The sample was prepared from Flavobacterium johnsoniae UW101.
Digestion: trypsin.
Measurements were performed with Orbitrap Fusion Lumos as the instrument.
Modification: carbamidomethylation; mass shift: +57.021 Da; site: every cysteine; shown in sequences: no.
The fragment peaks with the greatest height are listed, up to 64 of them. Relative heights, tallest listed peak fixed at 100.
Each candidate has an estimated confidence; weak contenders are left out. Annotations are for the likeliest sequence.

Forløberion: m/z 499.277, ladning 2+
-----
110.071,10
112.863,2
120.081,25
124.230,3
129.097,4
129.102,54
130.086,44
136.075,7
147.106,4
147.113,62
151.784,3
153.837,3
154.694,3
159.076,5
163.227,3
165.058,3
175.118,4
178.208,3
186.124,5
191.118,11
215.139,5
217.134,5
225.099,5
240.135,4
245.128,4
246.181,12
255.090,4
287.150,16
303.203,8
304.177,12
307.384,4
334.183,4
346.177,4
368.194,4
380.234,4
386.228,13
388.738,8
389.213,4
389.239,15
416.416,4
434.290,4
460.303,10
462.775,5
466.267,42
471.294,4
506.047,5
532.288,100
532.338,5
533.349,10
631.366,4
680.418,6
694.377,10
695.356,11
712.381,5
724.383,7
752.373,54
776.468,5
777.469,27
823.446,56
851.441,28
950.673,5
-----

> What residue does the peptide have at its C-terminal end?
The residue is lysine (K).

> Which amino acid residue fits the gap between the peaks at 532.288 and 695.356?
Delta = 163.068; match: tyrosine (Y) (residue mass 163.063).

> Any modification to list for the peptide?
No, nothing to report.

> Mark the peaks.
120.081 = immonium F, 129.102 = y1-H2O+, 130.086 = y1-NH3+, 136.075 = immonium Y, 147.113 = y1+, 246.181 = y2+, 287.150 = b2-NH3+, 303.203 = y3+, 304.177 = b2+, 466.267 = y4+, 532.288 = b4+, 694.377 = y6+, 695.356 = b5+, 724.383 = a6+, 752.373 = b6+, 823.446 = a7+, 851.441 = b7+

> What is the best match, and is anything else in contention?
FRIDYGVK
Reliability: almost certain